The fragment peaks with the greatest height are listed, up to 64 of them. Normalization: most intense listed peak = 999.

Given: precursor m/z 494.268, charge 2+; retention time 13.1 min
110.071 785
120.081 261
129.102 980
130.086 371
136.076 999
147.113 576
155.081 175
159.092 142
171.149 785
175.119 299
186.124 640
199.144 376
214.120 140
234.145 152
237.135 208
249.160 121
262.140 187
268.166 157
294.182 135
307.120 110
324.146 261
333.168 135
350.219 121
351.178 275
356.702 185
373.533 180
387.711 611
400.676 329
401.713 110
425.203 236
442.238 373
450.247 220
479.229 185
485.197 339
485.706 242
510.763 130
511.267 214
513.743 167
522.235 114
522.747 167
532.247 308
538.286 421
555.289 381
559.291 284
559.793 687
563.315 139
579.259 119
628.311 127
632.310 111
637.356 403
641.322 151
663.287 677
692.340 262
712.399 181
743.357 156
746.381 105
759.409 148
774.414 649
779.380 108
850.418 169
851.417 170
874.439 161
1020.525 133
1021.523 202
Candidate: NVHVIYDK
Confidence: secure
Competing matches: none found
PTMs: none | Elemental formula: C45H70N12O13 | Backbone bonds with an ion: 6 of 7 | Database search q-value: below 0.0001 | Taxon: Cellulophaga lytica | Neutral mass: 986.521 Da | Order taken from the database: N1-V2
Identified fragments: Imm-H 110.071 | y1-H2O 129.102 | y1-NH3 130.086 | Imm-Y 136.076 | y1 147.113 | a2 186.124 | b2 214.120 | y2 262.140 | b3-H2O 333.168 | int HVI 350.219 | b3 351.178 | y6++ 387.711 | y3 425.203 | b4 450.247 | y4 538.286 | y5 637.356 | y6 774.414

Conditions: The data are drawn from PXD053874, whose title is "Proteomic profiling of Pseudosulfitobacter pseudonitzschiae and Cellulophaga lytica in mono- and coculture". Organisms in this study: Cellulophaga lytica and Pseudosulfitobacter pseudonitzschiae. Conditions of this sample: material: cells from agar colonies; medium: RMAR agar (1.2% agar). Proteins were proteolysed with trypsin. Precursors were fragmented using HCD; instrument: Orbitrap Exploris 480.